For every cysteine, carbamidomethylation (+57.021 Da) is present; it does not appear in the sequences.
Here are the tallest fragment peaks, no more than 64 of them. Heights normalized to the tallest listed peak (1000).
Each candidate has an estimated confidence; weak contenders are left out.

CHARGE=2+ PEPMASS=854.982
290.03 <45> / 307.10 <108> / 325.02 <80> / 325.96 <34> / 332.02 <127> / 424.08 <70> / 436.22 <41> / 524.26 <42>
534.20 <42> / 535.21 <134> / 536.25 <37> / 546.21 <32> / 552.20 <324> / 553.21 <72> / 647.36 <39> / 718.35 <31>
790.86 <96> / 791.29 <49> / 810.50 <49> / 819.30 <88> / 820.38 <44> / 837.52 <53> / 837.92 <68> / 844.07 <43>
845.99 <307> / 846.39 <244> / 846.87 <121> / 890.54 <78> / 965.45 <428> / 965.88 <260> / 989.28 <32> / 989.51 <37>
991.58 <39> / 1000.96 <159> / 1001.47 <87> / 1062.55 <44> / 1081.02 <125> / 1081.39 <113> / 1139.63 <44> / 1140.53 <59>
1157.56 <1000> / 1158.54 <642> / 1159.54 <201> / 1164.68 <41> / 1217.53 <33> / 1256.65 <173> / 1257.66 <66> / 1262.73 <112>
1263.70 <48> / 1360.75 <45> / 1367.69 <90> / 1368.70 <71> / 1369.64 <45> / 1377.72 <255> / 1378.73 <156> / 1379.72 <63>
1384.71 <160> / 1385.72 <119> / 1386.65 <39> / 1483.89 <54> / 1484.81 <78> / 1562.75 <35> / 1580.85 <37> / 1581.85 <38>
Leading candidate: KPVQVPAGITATVDGQK (very high, 99%)
Modifications: none; Monoisotopic mass: 1707.9519 Da; Matched intensity: 66%; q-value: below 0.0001; Residues the ladder does not order: P6-A7, G8-I9, G15-K17
Fragment annotation: 307.10 b3-18; 332.02 y3; 436.22 b4-17; 524.26 a5; 534.20 b5-18; 535.21 b5-17; 536.25 b5-17 M+1; 546.21 y5; 552.20 b5; 553.21 b5 M+1; 647.36 y6; 718.35 y7; 790.86 y16^2+; 819.30 y8; 820.38 y8 M+1; 845.99 precursor-18^2+; 890.54 b9; 989.51 y10; 991.58 b10; 1062.55 b11; 1139.63 y12-18; 1140.53 y12-17; 1157.56 y12; 1158.54 y12 M+1; 1256.65 y13; 1257.66 y13 M+1; 1262.73 b13; 1263.70 b13 M+1; 1360.75 b14-17; 1367.69 y14-17; 1368.70 y14-17 M+1; 1377.72 b14; 1378.73 b14 M+1; 1384.71 y14; 1385.72 y14 M+1; 1483.89 y15; 1580.85 y16; 1581.85 y16 M+1

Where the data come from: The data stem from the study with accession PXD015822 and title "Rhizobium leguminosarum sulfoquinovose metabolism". Source organism: Rhizobium cf. leguminosarum. The sample: material: whole cell lysate; treatment: sulfoquinovose. Cleavage enzyme: trypsin. Recorded with CID fragmentation (instrument: LTQ Orbitrap Elite). Fragments were measured at unit resolution, so match them within 0.5 m/z.